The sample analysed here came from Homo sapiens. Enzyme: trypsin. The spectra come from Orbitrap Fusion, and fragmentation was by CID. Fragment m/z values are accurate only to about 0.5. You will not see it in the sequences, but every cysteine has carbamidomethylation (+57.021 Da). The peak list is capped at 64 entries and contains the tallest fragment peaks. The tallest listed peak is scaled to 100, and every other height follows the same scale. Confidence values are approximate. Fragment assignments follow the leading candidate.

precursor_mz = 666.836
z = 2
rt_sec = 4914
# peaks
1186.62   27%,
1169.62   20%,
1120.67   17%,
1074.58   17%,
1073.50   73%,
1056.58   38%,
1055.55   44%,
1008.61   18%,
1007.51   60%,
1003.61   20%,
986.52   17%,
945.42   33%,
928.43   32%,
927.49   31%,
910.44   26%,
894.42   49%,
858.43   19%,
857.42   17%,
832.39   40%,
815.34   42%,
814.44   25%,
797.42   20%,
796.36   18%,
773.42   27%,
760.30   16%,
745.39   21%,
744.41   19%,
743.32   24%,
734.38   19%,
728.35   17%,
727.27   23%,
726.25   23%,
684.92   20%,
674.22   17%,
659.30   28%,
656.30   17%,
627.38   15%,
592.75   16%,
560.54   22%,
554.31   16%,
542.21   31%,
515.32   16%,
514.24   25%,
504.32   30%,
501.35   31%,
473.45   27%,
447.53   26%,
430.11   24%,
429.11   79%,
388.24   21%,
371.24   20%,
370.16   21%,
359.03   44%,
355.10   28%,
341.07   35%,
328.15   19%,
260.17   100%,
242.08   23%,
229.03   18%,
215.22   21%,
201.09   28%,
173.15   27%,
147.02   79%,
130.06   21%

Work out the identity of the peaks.
147.02 is y1 | 260.17 is y2 | 388.24 is y3 | 501.35 is y4 | 659.30 is y6 | 773.42 is y7 | 1003.61 is y9 | 201.09 is b2 | 674.22 is b6 | 832.39 is b8 | 945.42 is b9 | 1073.50 is b10 | 1186.62 is b11 | 130.06 is y1-NH3 | 370.16 is y3-H2O | 554.31 is y5-H2O | 986.52 is y9-NH3 | 542.21 is b5-H2O | 656.30 is b6-H2O | 743.32 is b7-H2O | 814.44 is b8-H2O | 815.34 is b8-NH3 | 927.49 is b9-H2O | 928.43 is b9-NH3 | 1055.55 is b10-H2O | 1169.62 is b11-NH3 | 173.15 is a2 | 1074.58 is b10 isotope

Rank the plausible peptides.
#1 SLETENSALQLQ, probability 99%

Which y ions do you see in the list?
y1, y2, y3, y4, y6, y7 and y9.